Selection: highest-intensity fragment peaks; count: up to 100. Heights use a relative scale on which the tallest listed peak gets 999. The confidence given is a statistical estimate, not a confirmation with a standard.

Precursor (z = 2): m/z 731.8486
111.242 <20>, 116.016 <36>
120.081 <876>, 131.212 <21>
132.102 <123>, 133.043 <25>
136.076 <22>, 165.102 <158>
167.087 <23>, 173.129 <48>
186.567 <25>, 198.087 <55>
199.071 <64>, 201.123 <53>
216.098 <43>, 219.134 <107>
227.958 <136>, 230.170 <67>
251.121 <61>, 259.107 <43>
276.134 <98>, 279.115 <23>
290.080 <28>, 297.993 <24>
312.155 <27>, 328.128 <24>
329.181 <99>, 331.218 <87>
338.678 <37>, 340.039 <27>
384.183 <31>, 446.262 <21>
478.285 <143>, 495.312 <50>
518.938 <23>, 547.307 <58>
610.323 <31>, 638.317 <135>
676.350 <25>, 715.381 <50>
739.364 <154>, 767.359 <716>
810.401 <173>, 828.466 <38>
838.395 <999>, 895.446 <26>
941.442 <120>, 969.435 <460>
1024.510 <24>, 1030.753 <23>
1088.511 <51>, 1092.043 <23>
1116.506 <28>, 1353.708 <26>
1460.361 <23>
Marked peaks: 120.081 [Imm-F] | 132.102 [y(1)] | 133.043 [Imm-C(cam)] | 198.087 [int. QS-H2O] | 201.123 [y(2)-H2O] | 216.098 [int. QS] | 219.134 [y(2)] | 230.170 [intact tag] | 251.121 [int. MF-CO] | 276.134 [int. FQ] | 279.115 [int. MF] | 290.080 [int. C[+57.0215]E] | 329.181 [y(3)-H2O] | 331.218 [b(1)] | 478.285 [b(2)] | 610.323 [a(3)] | 638.317 [b(3)] | 739.364 [a(4)] | 767.359 [b(4)] | 810.401 [a(5)] | 838.395 [b(5)] | 941.442 [a(6)] | 969.435 [b(6)] | 1088.511 [a(7)] | 1116.506 [b(7)]
Sequence: [+229.1629]-TFC[+57.0215]EAMFQSL (99%)
Modifications: a TMT 6/10/11-plex tag on the N-terminus and carbamidomethylation on C3
Elemental formula: C62[13C]4H100N13[15N]O19S2
Theoretical neutral mass: 1461.6835 Da
Mass error: -0.6 ppm
Explained intensity: 80%
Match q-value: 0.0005
Protein: Myosin heavy chain 95F (jar, Q01989)
Protein positions: 728-737
Measured neutral mass: 1461.683 Da
Specificity: one end was not made by the enzyme
Residues the ladder does not order: none

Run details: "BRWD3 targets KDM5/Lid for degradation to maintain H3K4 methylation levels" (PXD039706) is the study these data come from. Sampled organism(s): Drosophila melanogaster. The study asks how the Cul4-DDB1 substrate receptor BRWD3 controls H3K4 methylation in Drosophila. Anti-HA immunoprecipitates from embryos expressing BRWD3-HA and from Oregon-R control embryos (three biological replicates each) were TMT-labelled, pooled and analysed together to find BRWD3 interactors. Experimental condition: material: embryos; time: 18-24 h after egg laying; extract: anti-HA immunoprecipitation; mixed conditions: BRWD3-HA IP and Oregon-R control IP, 3 replicates each. The proteins were cleaved with trypsin. The instrument in this experiment was Orbitrap Fusion; ions were fragmented by HCD.